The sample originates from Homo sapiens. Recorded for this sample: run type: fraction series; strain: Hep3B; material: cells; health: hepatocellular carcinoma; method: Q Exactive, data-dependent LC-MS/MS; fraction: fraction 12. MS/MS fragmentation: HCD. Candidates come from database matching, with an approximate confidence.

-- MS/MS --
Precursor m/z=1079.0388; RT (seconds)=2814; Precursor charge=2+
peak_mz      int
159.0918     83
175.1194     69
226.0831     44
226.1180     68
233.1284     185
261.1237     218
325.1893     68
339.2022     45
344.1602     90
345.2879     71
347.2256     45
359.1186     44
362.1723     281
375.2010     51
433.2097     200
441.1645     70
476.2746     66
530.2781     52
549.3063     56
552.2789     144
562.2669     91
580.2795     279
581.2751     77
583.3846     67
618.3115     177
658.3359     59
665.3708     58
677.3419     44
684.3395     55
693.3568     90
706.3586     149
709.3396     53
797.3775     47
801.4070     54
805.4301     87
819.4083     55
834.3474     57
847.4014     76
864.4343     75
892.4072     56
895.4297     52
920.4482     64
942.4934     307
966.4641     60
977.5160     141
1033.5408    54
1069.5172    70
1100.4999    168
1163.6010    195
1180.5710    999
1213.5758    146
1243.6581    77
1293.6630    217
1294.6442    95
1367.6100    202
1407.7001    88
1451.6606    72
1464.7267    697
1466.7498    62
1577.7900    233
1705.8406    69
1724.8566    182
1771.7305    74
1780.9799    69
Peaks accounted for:
* 347.2256 = y3 +SIK
* 476.2746 = y4 +E
* 706.3586 = y6 +TE
* 805.4301 = y7 +V
* 920.4482 = y8 +D
* 1180.5710 = y10 +PY
* 1293.6630 = y11 +L
* 1407.7001 = y12 +N
* 1464.7267 = y13 +G
* 1577.7900 = y14 +L
* 1724.8566 = y15 +F
* 261.1237 = b2 +PY
* 362.1723 = b3 +T
* 433.2097 = b4 +A
* 580.2795 = b5 +F
* 693.3568 = b6 +L
* 864.4343 = b8 +GN
* 977.5160 = b9 +L
* 344.1602 = b3-H2O
* 562.2669 = b5-H2O
* 847.4014 = b8-NH3
* 233.1284 = a2
* 552.2789 = a5
* 665.3708 = a6
* 325.1893 = NLP internal
Match: PYTAFLGNLPYDVTEESIK [very strong]
Precursor mass error: -2.2 ppm
Backbone bonds with an ion: 13 of 18
From protein: Eukaryotic translation initiation factor 4B (EIF4B, P23588)
Residues: 95-113
Species: Homo sapiens
Observed mass: 2156.063 Da
Order not fixed by the main ion series: P1-Y2, P10-Y11, T14-E15, S17-K19